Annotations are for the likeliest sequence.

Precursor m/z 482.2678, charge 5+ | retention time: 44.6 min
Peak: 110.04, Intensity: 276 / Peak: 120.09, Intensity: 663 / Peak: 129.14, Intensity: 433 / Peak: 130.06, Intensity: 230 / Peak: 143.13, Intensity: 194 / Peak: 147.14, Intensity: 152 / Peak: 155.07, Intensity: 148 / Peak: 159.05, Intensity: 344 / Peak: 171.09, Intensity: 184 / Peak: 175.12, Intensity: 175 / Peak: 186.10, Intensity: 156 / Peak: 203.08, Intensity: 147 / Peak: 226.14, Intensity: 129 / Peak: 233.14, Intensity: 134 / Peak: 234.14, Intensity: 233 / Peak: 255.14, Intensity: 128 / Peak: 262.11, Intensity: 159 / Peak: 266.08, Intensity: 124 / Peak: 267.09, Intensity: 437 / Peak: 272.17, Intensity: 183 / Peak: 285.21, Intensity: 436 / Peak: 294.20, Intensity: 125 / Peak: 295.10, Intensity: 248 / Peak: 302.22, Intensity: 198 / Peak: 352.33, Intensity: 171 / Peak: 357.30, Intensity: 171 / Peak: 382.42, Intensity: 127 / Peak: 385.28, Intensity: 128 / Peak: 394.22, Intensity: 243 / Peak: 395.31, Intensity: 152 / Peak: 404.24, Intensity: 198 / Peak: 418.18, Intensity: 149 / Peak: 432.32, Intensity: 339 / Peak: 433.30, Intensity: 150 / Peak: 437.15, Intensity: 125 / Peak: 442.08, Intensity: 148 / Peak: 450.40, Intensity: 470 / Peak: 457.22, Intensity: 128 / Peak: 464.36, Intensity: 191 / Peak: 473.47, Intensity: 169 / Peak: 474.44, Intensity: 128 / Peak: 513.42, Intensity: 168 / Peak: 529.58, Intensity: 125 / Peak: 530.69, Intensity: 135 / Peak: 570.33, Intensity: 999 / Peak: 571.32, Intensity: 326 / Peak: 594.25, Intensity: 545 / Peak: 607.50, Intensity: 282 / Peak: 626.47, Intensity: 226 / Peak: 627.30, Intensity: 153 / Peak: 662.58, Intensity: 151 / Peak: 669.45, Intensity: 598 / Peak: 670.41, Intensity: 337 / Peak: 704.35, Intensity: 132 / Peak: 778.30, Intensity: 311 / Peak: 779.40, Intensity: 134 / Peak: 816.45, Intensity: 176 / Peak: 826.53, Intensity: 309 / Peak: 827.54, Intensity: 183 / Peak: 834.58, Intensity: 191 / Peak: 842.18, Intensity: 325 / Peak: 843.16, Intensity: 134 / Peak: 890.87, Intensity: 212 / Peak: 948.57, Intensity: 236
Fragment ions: {"147.14": "y1 +K", "357.30": "y3 +PL", "513.42": "y4 +R", "626.47": "y5 +L", "382.42": "y6++ +H", "948.57": "y8 +GQ", "607.50": "y10++ +HQ", "778.30": "y13++ +NVQ", "842.18": "y15++ +GA", "890.87": "y16++ +P", "594.25": "y16+++", "171.09": "b2 +AV", "285.21": "b3 +N", "432.32": "b4 +F", "129.14": "y1-H2O", "267.09": "b3-H2O", "143.13": "a2 or b3++", "110.04": "imm(H)", "120.09": "imm(F)"}
Best match: AVNFVPPGANVQHQGQHLRPLK
Probability: 99%
Modifications: none
Molecular formula: C108H171N35O28
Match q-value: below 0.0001
From protein: RNA-binding protein 33 (Rbm33, Q9CXK9)
Residues: 958-979
Organism: Mus musculus
Residues whose order the peaks leave open: A1-V2, V5-P6, G8-A9, N10-Q12, H13-Q14, G15-Q16, P20-L21

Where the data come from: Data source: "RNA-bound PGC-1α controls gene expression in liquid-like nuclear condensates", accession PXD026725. The analysed material came from Mus musculus. Cleavage enzyme: trypsin. Fragment masses are of low resolution, good to about 0.5 m/z.